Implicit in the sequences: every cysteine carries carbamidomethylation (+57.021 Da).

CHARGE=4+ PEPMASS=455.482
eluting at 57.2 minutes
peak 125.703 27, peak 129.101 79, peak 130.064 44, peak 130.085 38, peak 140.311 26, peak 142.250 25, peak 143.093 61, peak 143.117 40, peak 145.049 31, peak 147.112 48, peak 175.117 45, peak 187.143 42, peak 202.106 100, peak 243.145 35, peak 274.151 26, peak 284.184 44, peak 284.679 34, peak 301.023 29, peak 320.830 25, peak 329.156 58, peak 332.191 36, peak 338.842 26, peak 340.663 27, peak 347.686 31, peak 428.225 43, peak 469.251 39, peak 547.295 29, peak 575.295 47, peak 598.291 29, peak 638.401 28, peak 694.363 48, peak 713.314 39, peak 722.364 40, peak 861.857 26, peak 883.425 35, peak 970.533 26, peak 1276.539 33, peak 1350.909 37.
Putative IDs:
#1 GRDVFFLTGLDEHGQK (near certain)
Elemental formula: C81H123N23O25
Theoretical neutral mass: 1817.9060 Da
Bonds covered: 10 of 15
Species: Nitrospira moscoviensis
Order not fixed by the main ion series: G1-D3, L7-T8, G9-L10, G14-Q15
Ions assigned:
129.101  y1-H2O
130.085  y1-NH3
147.112  y1
329.156  b3
332.191  y3
428.225  b4
469.251  y4
547.295  a5
575.295  b5
598.291  y5
694.363  a6
713.314  y6
722.364  b6
883.425  y8

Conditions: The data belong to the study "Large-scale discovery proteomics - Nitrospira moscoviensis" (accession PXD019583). Species of origin: Nitrospira moscoviensis. The digest was prepared with trypsin. Instrument for these spectra: Q Exactive.